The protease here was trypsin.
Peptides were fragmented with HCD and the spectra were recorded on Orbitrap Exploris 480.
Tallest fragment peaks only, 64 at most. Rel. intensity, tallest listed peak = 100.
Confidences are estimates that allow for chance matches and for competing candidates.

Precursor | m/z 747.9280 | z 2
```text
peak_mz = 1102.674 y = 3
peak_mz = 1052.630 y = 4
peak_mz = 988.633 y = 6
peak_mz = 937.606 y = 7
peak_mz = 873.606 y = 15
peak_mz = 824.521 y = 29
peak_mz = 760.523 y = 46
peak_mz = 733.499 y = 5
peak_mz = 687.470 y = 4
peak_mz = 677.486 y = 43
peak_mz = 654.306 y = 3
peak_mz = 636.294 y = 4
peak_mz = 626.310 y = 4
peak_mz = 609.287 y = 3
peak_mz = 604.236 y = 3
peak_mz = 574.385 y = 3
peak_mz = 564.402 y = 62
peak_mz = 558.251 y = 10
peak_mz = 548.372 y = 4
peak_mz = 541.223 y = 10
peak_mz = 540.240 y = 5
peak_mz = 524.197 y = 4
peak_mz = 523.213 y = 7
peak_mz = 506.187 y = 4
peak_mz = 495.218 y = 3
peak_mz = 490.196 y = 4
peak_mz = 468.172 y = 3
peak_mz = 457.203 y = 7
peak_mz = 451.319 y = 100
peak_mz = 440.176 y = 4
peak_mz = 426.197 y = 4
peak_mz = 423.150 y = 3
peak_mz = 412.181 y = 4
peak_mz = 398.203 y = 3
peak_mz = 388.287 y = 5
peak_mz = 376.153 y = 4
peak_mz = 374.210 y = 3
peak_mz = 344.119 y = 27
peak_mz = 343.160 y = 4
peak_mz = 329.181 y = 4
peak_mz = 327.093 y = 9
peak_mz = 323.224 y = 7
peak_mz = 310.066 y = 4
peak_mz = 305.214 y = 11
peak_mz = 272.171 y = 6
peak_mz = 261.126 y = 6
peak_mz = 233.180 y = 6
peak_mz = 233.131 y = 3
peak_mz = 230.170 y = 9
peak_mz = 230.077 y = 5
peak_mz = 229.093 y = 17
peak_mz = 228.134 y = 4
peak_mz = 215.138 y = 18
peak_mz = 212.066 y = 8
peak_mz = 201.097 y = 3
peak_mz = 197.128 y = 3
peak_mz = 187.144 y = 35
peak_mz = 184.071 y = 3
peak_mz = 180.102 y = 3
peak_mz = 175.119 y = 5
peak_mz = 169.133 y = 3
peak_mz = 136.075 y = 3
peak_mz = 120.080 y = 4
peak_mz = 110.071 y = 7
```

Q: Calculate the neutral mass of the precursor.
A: That works out to 1493.841 Da: (m/z − 1.00728) × 2.

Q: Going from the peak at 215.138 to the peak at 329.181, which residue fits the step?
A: It works out to 114.043, which fits asparagine (N) (residue mass 114.043).

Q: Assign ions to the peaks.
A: a2 = 187.144, b2-H2O = 197.128, int. NN-CO = 201.097, b2 = 215.138, int. LN = 228.134, int. NN = 229.093, int. ND = 230.077, int. IM[+15.9949]-CO = 233.131, int. IM[+15.9949] = 261.126, tag ion = 305.214, b3 = 329.181, int. NDI = 343.160, int. NND = 344.119, int. IM[+15.9949]L = 374.210, int. DIM[+15.9949] = 376.153, b4-NH3 = 426.197, y1 = 451.319, int. LNND = 457.203, int. NDIM[+15.9949] = 490.196, b5-H2O = 540.240, b5-NH3 = 541.223, b5 = 558.251, y2 = 564.402, b6-NH3 = 654.306, y3 = 677.486, y4-CH4SO = 760.523, y4 = 824.521, y5-CH4SO = 873.606, y5 = 937.606, y6-CH4SO = 988.633, y6 = 1052.630, y7-CH4SO = 1102.674

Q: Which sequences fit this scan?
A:
1. TLNNDIM[+15.9949]LIK[+304.2071] (prob. 99%)

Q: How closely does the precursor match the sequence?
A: Using the theoretical m/z of 747.9297, one obtains an error of -2.2 ppm.

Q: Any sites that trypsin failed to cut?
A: There are none.